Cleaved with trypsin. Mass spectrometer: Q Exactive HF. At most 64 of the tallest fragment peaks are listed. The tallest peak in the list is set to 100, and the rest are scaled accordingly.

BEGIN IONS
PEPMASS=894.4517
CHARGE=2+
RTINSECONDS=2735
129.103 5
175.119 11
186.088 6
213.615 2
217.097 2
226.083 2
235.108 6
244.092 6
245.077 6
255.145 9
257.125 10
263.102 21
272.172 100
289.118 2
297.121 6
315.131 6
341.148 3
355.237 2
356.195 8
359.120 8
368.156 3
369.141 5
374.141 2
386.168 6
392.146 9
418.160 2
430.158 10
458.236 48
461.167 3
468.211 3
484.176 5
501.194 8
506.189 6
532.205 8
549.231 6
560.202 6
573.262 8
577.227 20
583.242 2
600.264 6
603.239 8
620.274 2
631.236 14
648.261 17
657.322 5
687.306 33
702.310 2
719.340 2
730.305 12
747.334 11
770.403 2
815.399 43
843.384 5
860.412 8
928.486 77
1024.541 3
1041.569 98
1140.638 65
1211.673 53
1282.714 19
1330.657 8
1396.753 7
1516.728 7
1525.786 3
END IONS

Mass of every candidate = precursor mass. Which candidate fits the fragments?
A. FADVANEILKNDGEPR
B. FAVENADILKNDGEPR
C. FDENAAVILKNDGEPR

FDENAAVILKNDGEPR, option C. b and y ions matched: 12 for A, 12 for B and 22 for C.

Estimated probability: 99%
Annotated peaks:
  175.119 y1
  186.088 internal NA
  226.083 internal EN-H2O
  235.108 a2
  244.092 internal EN
  245.077 internal DE
  255.145 y2-NH3
  257.125 internal NAA
  263.102 b2
  272.172 y2
  297.121 internal ENA-H2O
  315.131 internal ENA
  355.237 internal AAVI
  356.195 internal NAAV
  359.120 internal DEN
  386.168 internal ENAA
  392.146 b3
  430.158 internal DENA
  458.236 y4
  506.189 b4
  549.231 a5
  560.202 b5-NH3
  573.262 y5
  577.227 b5
  631.236 b6-NH3
  648.261 b6
  657.322 b12-NH3^2
  687.306 y6
  719.340 a7
  730.305 b7-NH3
  747.334 b7
  815.399 y7
  843.384 b8-NH3
  860.412 b8
  928.486 y8
  1024.541 y9-NH3
  1041.569 y9
  1140.638 y10
  1211.673 y11
  1282.714 y12
  1330.657 b12
  1396.753 y13
  1516.728 b14
  1525.786 y14